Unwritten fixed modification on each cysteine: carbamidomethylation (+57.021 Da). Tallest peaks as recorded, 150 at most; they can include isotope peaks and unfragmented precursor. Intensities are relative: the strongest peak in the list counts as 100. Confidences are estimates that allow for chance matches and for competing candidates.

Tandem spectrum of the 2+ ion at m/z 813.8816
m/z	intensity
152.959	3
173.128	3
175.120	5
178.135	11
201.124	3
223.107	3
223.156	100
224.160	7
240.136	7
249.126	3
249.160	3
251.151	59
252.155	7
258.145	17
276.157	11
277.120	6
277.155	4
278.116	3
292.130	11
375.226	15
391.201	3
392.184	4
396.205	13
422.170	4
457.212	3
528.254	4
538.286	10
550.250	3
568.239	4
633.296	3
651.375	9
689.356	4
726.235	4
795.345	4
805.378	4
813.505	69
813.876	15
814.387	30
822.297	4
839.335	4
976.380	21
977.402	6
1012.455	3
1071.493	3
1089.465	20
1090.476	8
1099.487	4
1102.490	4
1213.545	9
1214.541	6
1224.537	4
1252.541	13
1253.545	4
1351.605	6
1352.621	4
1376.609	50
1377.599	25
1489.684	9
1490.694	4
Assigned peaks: 276.157: y2 | 375.226: y3 | 538.286: y4 | 651.375: y5 | 1012.455: y8 | 1099.487: y9 | 550.250: y9++ | 1213.545: y10 | 1376.609: y11 | 1489.684: y12 | 251.151: b2 | 528.254: b4 | 976.380: b8 | 1089.465: b9 | 1252.541: b10 | 1351.605: b11 | 258.145: y2-H2O | 396.205: b3-H2O | 422.170: b7-H2O++ | 223.156: a2 | 1224.537: a10 | 805.378: parent-NH3++ | 813.876: parent++ | 249.160: int(IY-CO) | 277.155: int(IY) | 278.116: int(YN) | 392.184: int(DLY) | 224.160: a2 13C | 252.155: b2 13C | 1090.476: b9 13C | 1214.541: y10 13C | 1253.545: b10 13C | 1490.694: y12 13C
Putative peptide: HIYNSMDDLYVEK (99%)
Elemental formula: C72H107N17O24S
Precursor error: +5.6 ppm
Intensity explained: 66%
Bond coverage: 9 of 12
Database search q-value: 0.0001
Measured neutral mass: 1625.749 Da

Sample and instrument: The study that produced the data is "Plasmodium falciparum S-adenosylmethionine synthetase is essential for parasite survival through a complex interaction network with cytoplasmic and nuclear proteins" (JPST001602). Sample details: organism: Plasmodium falciparum; strain: NF54; extract: streptavidin pull-down of biotinylated proteins; method: nanoLC-MS/MS Orbitrap Exploris 480 DDA positive mode. The proteins were cleaved with trypsin. Fragmentation: HCD.